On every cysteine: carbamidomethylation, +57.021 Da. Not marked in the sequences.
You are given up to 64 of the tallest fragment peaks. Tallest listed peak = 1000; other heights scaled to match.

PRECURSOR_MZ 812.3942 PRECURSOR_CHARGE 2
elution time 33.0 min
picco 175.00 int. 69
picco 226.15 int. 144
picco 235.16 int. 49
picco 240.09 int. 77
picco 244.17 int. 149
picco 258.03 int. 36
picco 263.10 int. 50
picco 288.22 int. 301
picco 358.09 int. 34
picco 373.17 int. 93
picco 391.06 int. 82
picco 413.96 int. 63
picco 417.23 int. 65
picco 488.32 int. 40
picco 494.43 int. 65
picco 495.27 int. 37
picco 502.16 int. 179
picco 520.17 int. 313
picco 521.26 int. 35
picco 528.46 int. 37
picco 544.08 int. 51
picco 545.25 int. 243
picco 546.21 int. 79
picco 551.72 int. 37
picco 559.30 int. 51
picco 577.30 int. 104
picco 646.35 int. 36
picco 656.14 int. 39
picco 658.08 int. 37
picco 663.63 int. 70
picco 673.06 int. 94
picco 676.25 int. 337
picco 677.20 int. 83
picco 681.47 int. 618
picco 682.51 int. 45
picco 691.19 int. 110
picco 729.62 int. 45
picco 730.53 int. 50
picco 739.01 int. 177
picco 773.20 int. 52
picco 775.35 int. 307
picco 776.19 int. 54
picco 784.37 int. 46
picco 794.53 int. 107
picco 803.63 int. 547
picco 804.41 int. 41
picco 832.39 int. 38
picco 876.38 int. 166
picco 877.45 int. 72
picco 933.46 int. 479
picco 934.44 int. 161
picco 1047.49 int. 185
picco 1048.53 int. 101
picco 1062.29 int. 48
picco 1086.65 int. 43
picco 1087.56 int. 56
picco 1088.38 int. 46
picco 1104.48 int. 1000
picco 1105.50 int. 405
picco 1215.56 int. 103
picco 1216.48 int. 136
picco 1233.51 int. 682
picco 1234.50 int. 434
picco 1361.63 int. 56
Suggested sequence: FDKEGNGTVMGAELR
ID confidence: 0.90
Could also be: FDKEGNGTVMGAEIR [0.10]
Share of listed intensity explained: 83%
Cleavages seen: 14 of 14
Residues whose order the peaks leave open: none
Fragment annotation under the best match: 175.00: y1 | 235.16: a2 | 263.10: b2 | 288.22: y2 | 373.17: b3-H2O | 391.06: b3 | 417.23: y3 | 488.32: y4 | 502.16: b4-H2O | 520.17: b4 | 521.26: b4 13C | 545.25: y5 | 546.21: y5 13C | 559.30: b5-H2O | 577.30: b5 | 676.25: y6 | 677.20: y6 13C | 681.47: y13^2 | 691.19: b6 | 739.01: y14^2 | 775.35: y7 | 776.19: y7 13C | 803.63: parent-H2O^2 | 832.39: b8-NH3 | 876.38: y8 | 877.45: y8 13C | 933.46: y9 | 934.44: y9 13C | 1047.49: y10 | 1048.53: y10 13C | 1104.48: y11 | 1105.50: y11 13C | 1215.56: y12-H2O | 1216.48: y12-NH3 | 1233.51: y12 | 1234.50: y12 13C | 1361.63: y13

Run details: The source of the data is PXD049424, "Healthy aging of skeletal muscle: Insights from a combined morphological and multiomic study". This one is from Homo sapiens. Proteolytic enzyme: trypsin. Instrument: Orbitrap Fusion Lumos (fragmentation by HCD). The fragment scans are low resolution (about ±0.5 m/z).